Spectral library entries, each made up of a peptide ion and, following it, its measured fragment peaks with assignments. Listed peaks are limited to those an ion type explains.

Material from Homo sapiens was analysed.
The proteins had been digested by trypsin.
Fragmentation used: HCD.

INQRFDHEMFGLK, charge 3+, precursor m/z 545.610
101.071 | 9 <imm(Q)> / 102.055 | 17 <imm(E)> / 110.072 | 55 <imm(H)> / 120.081 | 100 <imm(F)> / 129.102 | 81 <y1-18> /
130.086 | 61 <y1-17> / 147.113 | 63 <y1> / 317.217 | 12 <y3> / 431.219 | 14 <y7^2> / 456.224 | 17 <b7^2> /
464.286 | 13 <y4> / 511.743 | 10 <b8-18^2> / 520.750 | 33 <b8^2> / 539.600 | 10 <parent-18^3> / 595.332 | 15 <y5> /
688.308 | 16 <b11^2> / 695.833 | 23 <y11-17^2> / 704.346 | 13 <y11^2> / 724.369 | 19 <y6> / 752.359 | 14 <y12-18^2> /
752.850 | 14 <y12-17^2> / 761.366 | 58 <y12^2> / 774.394 | 19 <b6> / 861.422 | 19 <y7>
Confidence: very high